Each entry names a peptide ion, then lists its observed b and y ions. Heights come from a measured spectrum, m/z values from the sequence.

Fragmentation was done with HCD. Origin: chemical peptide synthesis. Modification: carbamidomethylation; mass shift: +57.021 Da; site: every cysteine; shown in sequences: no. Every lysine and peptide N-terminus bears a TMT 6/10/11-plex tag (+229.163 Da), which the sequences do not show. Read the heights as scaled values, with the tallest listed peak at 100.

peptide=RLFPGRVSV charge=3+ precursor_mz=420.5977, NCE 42
118.086[24] y1
193.639[100] b1^2
205.118[30] y2
250.181[14] b2^2
304.187[2] y3
307.685[13] y6^2
323.716[41] b3^2
372.242[18] b4^2
386.271[16] b1
400.753[41] b5^2
460.288[5] y4
478.803[2] b6^2
499.355[4] b2
517.309[34] y5
614.362[73] y6
646.424[5] b3
761.430[8] y7
800.498[8] b5
874.515[6] y8

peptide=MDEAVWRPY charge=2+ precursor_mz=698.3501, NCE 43
182.081[2] y1
279.134[80] y2
361.211[17] b1
435.235[7] y3
476.238[52] b2
559.287[15] b7^2
605.280[63] b3
607.813[1] b8^2
621.314[7] y4
676.317[100] b4
720.383[4] y5
775.386[58] b5
791.420[16] y6
920.462[28] y7
961.465[9] b6
1035.489[7] y8

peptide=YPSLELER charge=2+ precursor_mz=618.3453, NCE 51
175.119[100] y1
304.162[11] y2
393.234[73] b1
417.246[16] y3
490.286[8] b2
546.288[4] y4
577.318[42] b3
659.372[4] y5
690.402[13] b4
746.404[4] y6
819.445[7] b5
843.457[8] y7

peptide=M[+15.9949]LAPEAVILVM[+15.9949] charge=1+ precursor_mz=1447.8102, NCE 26
377.206[4] b1
490.290[7] b2
491.290[1] y4
561.327[42] b3
787.422[14] b5
858.459[22] b6
887.491[22] y8
957.528[63] b7
958.528[4] y9
1070.612[78] b8
1071.612[3] y10
1183.696[81] b9
1282.764[100] b10

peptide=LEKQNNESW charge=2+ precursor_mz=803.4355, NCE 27
205.097[3] y1
292.129[4] y2
343.254[15] b1
472.297[15] b2
479.310[8] b4^2
535.215[1] y4
536.332[12] b5^2
593.353[28] b6^2
657.875[100] b7^2
701.391[88] b8^2
829.555[7] b3
957.613[5] b4
1071.656[3] b5
1134.574[11] y7
1263.617[13] y8
1314.742[2] b7